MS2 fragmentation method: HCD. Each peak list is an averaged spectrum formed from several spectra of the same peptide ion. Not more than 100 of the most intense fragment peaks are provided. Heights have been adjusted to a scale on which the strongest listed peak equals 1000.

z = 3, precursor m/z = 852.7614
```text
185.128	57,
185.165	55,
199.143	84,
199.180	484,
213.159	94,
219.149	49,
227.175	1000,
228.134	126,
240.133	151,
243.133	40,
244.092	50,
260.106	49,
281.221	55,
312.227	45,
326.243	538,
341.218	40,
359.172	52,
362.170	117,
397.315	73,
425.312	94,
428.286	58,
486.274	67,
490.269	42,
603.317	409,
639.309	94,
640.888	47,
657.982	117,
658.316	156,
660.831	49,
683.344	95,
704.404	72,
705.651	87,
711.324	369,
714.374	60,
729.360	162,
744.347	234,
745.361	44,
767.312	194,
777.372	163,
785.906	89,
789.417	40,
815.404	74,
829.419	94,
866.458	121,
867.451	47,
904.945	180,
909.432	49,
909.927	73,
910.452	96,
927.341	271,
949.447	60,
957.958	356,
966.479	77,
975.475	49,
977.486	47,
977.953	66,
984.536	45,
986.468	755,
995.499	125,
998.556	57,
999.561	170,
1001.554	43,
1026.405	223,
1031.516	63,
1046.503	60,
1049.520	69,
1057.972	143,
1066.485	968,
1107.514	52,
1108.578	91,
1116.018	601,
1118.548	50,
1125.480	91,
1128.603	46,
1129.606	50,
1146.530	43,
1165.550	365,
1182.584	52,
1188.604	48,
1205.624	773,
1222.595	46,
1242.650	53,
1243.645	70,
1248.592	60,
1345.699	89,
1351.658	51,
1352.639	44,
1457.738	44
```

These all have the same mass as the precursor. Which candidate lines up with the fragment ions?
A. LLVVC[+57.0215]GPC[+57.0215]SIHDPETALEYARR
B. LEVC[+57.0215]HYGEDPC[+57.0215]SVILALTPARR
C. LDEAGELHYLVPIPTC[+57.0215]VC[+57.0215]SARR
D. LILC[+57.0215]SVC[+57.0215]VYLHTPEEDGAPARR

(A)
Totals of matched b and y ions: 17 for A, 2 for B, 1 for C and 3 for D.

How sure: 99%
Assignments: AL internal = 185.128, LV-CO internal = 185.165, VV internal = 199.143, a2 = 199.180, LV internal = 213.159, b2 = 227.175, LE internal = 243.133, VC[+57.0215] internal = 260.106, LVV internal = 312.227, b3 = 326.243, VVC[+57.0215] internal = 359.172, a4 = 397.315, b4 = 425.312, y8++ = 490.269, y10++ = 603.317, y11++ = 660.831, y12++ = 729.360, y19+++ = 744.347, y20+++ = 777.372, y13++ = 785.906, y14++ = 829.419, y15++ = 909.432, y15++ isotope = 909.927, y16-NH3++ = 949.447, y16++ = 957.958, y17-NH3++ = 977.953, y18-NH3++ = 1057.972, y18++ = 1066.485, y19-NH3++ = 1107.514, y9 = 1108.578, y19++ = 1116.018, y20++ = 1165.550, b21-H2O++ = 1182.584, y10-NH3 = 1188.604, y10 = 1205.624, b12 = 1351.658, b12 isotope = 1352.639